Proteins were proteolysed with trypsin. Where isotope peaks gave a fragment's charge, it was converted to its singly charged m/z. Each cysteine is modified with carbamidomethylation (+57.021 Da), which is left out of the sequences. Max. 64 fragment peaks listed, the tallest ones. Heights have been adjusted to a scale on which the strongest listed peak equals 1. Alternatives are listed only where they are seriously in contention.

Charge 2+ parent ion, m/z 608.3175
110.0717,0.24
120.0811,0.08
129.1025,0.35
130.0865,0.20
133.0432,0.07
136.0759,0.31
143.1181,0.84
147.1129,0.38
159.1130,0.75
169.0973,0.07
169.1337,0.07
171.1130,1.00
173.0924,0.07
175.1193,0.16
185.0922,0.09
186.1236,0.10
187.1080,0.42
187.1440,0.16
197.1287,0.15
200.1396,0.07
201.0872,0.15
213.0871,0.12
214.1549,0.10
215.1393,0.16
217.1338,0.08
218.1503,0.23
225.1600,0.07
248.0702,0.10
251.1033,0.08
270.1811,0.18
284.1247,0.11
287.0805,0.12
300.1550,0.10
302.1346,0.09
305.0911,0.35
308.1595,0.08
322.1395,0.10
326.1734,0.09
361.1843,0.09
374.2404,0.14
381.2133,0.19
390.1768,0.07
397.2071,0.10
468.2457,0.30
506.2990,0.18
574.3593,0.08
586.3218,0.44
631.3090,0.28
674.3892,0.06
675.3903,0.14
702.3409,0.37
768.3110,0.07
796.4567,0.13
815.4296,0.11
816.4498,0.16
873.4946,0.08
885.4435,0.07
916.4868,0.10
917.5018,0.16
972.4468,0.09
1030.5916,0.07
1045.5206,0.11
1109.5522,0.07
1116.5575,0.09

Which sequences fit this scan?
VAETLAYSYAK [very strong]

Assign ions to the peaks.
y1-H2O 129.1025; y1-NH3 130.0865; imm Y 136.0759; a2 143.1181; y1 147.1129; b2 171.1130; y2-H2O 200.1396; y2 218.1503; internal AET-H2O 284.1247; b3 300.1550; internal AET 302.1346; internal AYS 322.1395; y3 381.2133; y4 468.2457; y5 631.3090; y6 702.3409; y7 815.4296; y9 1045.5206; y10 1116.5575

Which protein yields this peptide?
UDP-glucuronic acid decarboxylase 1 (LOC118262661, A0A9R0DUD6, Spodoptera frugiperda), residues 292 to 302 (other genes whose proteins hold it: 2).

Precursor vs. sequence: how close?
The expected m/z is 608.3164, making the error +1.8 ppm.

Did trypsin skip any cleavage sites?
There are none.

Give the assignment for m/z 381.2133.
The peak at m/z 381.2133 is the ion y3, which here means the last 3 residues (YAK), charge 1+.